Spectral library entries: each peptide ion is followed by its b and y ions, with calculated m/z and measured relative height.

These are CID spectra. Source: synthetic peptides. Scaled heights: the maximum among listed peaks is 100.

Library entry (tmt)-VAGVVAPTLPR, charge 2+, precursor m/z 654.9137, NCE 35
272.172,8 "y2";
329.239,48 "b1";
385.256,5 "y3";
400.276,28 "b2";
457.297,27 "b3";
486.303,2 "y4";
556.366,66 "b4";
583.356,28 "y5";
726.471,57 "b6";
753.462,47 "y7";
823.524,1 "b7";
852.530,12 "y8";
909.552,51 "y9";
924.572,13 "b8";
980.589,100 "y10";
1037.656,17 "b9";
1134.708,2 "b10"

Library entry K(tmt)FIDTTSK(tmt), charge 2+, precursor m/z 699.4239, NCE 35
367.226,3 "b4++";
376.276,29 "y1";
447.261,2 "y6++";
463.308,9 "y2";
468.274,3 "b6++";
505.334,12 "b2";
511.790,3 "b7++";
520.795,2 "y7++";
564.355,11 "y3";
618.418,17 "b3";
665.403,100 "y4";
733.445,94 "b4";
780.430,13 "y5";
834.492,4 "b5";
893.514,14 "y6";
935.540,6 "b6";
1022.572,10 "b7";
1040.583,12 "y7"

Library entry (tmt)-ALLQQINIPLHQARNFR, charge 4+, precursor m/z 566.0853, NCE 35
380.212,9 "y9+++";
414.291,10 "b2";
417.907,2 "y10+++";
455.921,3 "y11+++";
464.747,3 "y7++";
493.616,9 "y12+++";
521.289,2 "y8++";
527.375,23 "b3";
536.302,5 "y13+++";
569.815,4 "y9++";
626.357,14 "y10++";
655.434,12 "b4";
683.379,100 "y11++";
739.921,29 "y12++";
783.493,22 "b5";
803.950,20 "y13++";
896.577,2 "b6";
1010.620,2 "b7"

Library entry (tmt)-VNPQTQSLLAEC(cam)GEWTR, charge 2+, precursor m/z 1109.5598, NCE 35
329.239,22 "b1";
443.282,89 "b2";
462.246,22 "y3";
540.334,11 "b3";
591.289,22 "y4";
617.798,22 "y10++";
648.310,22 "y5";
668.393,22 "b4";
769.441,67 "b5";
808.341,89 "y6";
888.423,11 "y15++";
897.499,44 "b6";
937.383,56 "y7";
945.444,11 "y16++";
984.531,78 "b7";
1008.420,100 "y8";
1097.615,11 "b8";
1121.504,44 "y9";
1210.699,67 "b9";
1234.589,44 "y10";
1281.736,33 "b10";
1321.620,56 "y11";
1410.779,33 "b11";
1449.679,33 "y12";
1550.727,33 "y13";
1756.874,11 "b14";
1775.838,89 "y15";
1889.881,56 "y16"

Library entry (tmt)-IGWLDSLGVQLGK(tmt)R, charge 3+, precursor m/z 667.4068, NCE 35
295.203,1 "y3++";
343.254,8 "b1";
351.745,2 "y4++";
400.276,5 "b2";
415.774,2 "y5++";
465.308,2 "y6++";
493.819,3 "y7++";
532.377,2 "y2";
550.361,3 "y8++";
586.355,8 "b3";
589.398,5 "y3";
593.877,100 "y9++";
651.391,23 "y10++";
699.439,6 "b4";
702.482,4 "y4";
707.933,9 "y11++";
800.972,11 "y12++";
814.466,38 "b5";
829.483,51 "y13++";
830.541,12 "y5";
901.498,5 "b6";
913.551,16 "b13++";
929.609,2 "y6";
986.631,4 "y7";
1014.582,4 "b7";
1071.604,7 "b8";
1170.672,2 "b9";
1186.747,2 "y9";
1298.731,1 "b10"

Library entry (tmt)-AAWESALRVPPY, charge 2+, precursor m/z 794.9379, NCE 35
279.134,11 "y2";
301.207,7 "b1";
372.244,8 "b2";
372.724,2 "y6++";
376.187,14 "y3";
475.255,2 "y4";
557.814,26 "b8++";
558.324,18 "b3";
607.348,8 "b9++";
609.319,3 "y10++";
631.356,7 "y5";
644.838,1 "y11++";
655.875,100 "b10++";
687.366,14 "b4";
704.401,85 "b11++";
744.440,5 "y6";
774.398,22 "b5";
815.477,5 "y7";
845.435,10 "b6";
902.509,18 "y8";
958.520,7 "b7";
1031.552,8 "y9";
1114.621,26 "b8";
1213.689,14 "b9";
1217.631,9 "y10";
1288.668,10 "y11";
1310.742,2 "b10"